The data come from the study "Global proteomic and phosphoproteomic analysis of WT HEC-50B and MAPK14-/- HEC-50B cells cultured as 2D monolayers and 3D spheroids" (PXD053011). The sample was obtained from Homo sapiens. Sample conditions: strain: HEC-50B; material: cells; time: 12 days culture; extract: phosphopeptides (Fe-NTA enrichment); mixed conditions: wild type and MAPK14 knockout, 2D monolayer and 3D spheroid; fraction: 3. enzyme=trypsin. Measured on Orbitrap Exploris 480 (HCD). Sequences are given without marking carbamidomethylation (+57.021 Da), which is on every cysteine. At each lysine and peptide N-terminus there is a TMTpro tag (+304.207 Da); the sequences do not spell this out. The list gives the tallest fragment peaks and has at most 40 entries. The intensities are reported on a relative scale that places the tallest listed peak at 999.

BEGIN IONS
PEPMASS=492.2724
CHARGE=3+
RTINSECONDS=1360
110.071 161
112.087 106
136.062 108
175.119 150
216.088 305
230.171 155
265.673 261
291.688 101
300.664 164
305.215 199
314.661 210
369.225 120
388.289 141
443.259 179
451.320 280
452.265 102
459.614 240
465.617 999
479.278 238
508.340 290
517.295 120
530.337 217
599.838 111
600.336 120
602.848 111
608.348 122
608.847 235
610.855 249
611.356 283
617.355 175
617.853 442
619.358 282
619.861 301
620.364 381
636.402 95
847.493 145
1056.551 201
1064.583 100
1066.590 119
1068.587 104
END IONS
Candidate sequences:
1. RS(ph)PNQGK	secure, 98%
Chemical formula: C47[13C]14H106N15[15N]4O20P
Theoretical neutral mass: 1473.7950 Da
Precursor error: +0.2 ppm
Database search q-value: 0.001
Taxon: Homo sapiens
Measured neutral mass: 1473.795 Da
Cleavage: one end was not made by the enzyme
Stretches of unproven order: R1-S2, P3-N4
Peaks accounted for: 451.320: y1+, 508.340: y2+, 636.402: y3+, 847.493: y5+, 314.661: b2++, 530.337: b2-H3PO4+, 265.673: b2-H3PO4++, 459.614: parent-H3PO4+++, 112.087: imm(R-NH3), 305.215: intact tag